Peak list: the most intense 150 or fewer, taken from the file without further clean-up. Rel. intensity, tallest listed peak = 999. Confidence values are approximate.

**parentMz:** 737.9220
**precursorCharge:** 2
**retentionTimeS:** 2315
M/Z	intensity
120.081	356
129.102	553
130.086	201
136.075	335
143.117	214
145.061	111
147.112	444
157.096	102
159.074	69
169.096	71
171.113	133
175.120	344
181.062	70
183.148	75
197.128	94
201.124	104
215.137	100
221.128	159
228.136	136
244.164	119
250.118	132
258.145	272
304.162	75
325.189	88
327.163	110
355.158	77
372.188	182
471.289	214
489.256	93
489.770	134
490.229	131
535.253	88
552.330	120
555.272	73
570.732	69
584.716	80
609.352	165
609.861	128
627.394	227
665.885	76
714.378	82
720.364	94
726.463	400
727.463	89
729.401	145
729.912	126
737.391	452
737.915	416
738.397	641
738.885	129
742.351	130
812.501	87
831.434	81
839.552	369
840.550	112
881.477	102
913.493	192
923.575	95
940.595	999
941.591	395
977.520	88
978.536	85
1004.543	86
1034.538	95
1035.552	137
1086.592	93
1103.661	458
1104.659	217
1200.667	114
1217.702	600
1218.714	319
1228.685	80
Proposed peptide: SGINYTIVRPGGLK, very strong
PTMs: none
Monoisotopic mass: 1473.8304 Da
Error: -0.6 ppm
Matched intensity: 60%
Backbone bonds with an ion: 9 of 13
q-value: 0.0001
Measured neutral mass: 1473.829 Da
Fragment ions: 147.112 y1, 471.289 y5, 627.394 y6, 726.463 y7, 839.552 y8, 940.595 y9, 1103.661 y10, 552.330 y10++, 1217.702 y11, 609.352 y11++, 665.885 y12++, 145.061 b2, 258.145 b3, 372.188 b4, 535.253 b5, 1004.543 b9, 129.102 y1-H2O, 130.086 y1-NH3, 923.575 y9-NH3, 1200.667 y11-NH3, 355.158 b4-NH3, 831.434 b8-NH3, 729.401 p-NH3++, 143.117 internal GI-CO, 171.113 internal GI, 197.128 internal TI-H2O, 215.137 internal TI, 228.136 internal IN, 325.189 internal PGGL, 136.075 immonium Y, 727.463 y7 iso1, 840.550 y8 iso1, 941.591 y9 iso1, 1104.659 y10 iso1, 1218.714 y11 iso1

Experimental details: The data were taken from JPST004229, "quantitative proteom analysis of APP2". Sample from Arabidopsis thaliana. The protease used was trypsin. MS instrument: Orbitrap Exploris 480 | fragmentation: HCD.